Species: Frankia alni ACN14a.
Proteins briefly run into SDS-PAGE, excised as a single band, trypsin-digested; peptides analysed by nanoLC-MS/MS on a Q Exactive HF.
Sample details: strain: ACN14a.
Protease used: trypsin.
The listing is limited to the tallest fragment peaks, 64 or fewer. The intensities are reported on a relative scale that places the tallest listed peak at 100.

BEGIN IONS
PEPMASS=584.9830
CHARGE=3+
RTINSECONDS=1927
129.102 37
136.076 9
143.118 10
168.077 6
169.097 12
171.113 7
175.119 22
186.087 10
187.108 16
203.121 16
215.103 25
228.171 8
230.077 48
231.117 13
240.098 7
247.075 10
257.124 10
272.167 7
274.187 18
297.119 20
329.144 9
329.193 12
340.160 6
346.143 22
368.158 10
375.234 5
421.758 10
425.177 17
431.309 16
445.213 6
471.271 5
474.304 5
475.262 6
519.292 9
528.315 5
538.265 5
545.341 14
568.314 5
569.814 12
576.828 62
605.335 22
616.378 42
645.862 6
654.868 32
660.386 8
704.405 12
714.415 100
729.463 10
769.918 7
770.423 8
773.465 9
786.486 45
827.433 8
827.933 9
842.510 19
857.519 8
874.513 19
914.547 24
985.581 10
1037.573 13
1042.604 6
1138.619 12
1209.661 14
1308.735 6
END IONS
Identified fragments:
y3 +KRK	431.309
y5 +ND	660.386
y6 +I	773.465
y7 +T	874.513
y8 +Y	1037.573
y8^2+	519.292
y9 +T	1138.619
y9^2+	569.814
y10 +A	1209.661
y10^2+	605.335
y11 +V	1308.735
y11^2+	654.868
y12^2+ +V	704.405
y13^2+ +M	769.918
y14^2+ +D	827.433
b2 +VD	215.103
b3 +M	346.143
b4 +V	445.213
y1-18	129.102
y11-18^2+	645.862
a2	187.108
immonium Y	136.076
y13^2+ 13C	770.423
y14^2+ 13C	827.933
First choice: VDMVVATYTINDKRK (0.99)
PTMs: none
Formula: C76H129N21O24S
Theoretical neutral mass: 1751.9240 Da
Mass error: +1.8 ppm
Intensity explained: 34%
Order not fixed by the main ion series: N11-D12, K13-K15